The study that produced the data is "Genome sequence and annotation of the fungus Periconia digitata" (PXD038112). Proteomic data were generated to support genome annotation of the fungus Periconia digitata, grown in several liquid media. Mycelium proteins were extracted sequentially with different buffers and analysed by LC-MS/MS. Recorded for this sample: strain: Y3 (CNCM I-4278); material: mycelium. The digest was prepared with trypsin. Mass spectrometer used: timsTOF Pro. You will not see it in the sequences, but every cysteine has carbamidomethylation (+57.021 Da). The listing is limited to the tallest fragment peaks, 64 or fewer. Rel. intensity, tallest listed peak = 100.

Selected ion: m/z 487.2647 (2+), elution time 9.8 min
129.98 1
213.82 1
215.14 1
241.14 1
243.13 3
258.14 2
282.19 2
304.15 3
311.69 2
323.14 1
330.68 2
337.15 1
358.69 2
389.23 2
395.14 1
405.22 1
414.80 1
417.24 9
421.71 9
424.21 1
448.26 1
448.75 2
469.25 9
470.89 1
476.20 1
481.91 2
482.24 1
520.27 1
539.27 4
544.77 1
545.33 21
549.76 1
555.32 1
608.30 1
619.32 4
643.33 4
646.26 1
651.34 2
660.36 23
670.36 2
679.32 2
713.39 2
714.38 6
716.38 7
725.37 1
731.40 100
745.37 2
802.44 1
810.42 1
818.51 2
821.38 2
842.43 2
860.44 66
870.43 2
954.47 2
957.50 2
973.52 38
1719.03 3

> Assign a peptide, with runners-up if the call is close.
LEADKLER
Conf.: confident, 99%
Not ruled out: none in contention

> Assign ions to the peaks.
a2 at 215.14 | y3 at 417.24 | y7-H2O++ at 421.71 | y4 at 545.33 | y5-NH3 at 643.33 | y5 at 660.36 | y6-H2O at 713.39 | y6 at 731.40 | y7-H2O at 842.43 | y7 at 860.44 | parent at 973.52

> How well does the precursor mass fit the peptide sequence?
The deviation from the calculated m/z of 487.2693 is -9.4 ppm.

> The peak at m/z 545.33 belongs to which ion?
m/z 545.33 represents y4, namely the last 4 residues (KLER), charge 1+.

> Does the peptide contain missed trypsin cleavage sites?
1 found, after K5.

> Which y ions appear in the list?
y3, y4, y5, y6 and y7.